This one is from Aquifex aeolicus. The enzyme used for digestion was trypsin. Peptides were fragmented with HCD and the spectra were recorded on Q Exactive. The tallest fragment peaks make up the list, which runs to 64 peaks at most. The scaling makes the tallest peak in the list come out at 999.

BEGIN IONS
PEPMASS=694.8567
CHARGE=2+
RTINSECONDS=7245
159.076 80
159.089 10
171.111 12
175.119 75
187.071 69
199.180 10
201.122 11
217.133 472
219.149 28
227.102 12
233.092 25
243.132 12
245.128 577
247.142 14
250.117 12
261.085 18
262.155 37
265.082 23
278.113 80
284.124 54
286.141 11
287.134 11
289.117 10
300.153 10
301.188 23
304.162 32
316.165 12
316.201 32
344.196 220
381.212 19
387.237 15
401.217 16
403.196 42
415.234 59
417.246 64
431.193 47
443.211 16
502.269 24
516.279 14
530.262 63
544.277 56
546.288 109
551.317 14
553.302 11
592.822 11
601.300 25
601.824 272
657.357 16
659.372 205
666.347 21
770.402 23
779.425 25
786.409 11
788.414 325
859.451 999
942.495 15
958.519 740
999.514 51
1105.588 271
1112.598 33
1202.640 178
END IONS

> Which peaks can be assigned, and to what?
a2 = 159.076; internal VA = 171.111; y1 = 175.119; b2 = 187.071; internal PF-CO = 217.133; internal FV-CO = 219.149; internal EP = 227.102; internal EI = 243.132; internal PF = 245.128; internal FV = 247.142; b3 = 284.124; y2-NH3 = 287.134; internal VAE = 300.153; y2 = 304.162; internal PFV = 344.196; a4 = 403.196; internal PFVA = 415.234; y3 = 417.246; b4 = 431.193; internal AEIE = 443.211; a5 = 502.269; b5 = 530.262; internal PFVAE = 544.277; y4 = 546.288; y9++ = 553.302; y10-H2O++ = 592.822; b6 = 601.300; y10++ = 601.824; internal PFVAEI = 657.357; y5 = 659.372; y11++ = 666.347; y6-H2O = 770.402; y6 = 788.414; y7 = 859.451; y8 = 958.519; y9 = 1105.588; y10 = 1202.640

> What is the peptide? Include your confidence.
GEPFVAEIEIER (very strong)

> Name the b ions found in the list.
b2, b3, b4, b5 and b6.

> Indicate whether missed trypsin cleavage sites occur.
Count: 0.

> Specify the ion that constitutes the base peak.
The peak at m/z 859.451 is assigned to y7, which represents the last 7 residues (AEIEIER), charge 1+.

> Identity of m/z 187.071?
Identity of m/z 187.071: b2 - the first 2 residues (GE), charge 1+.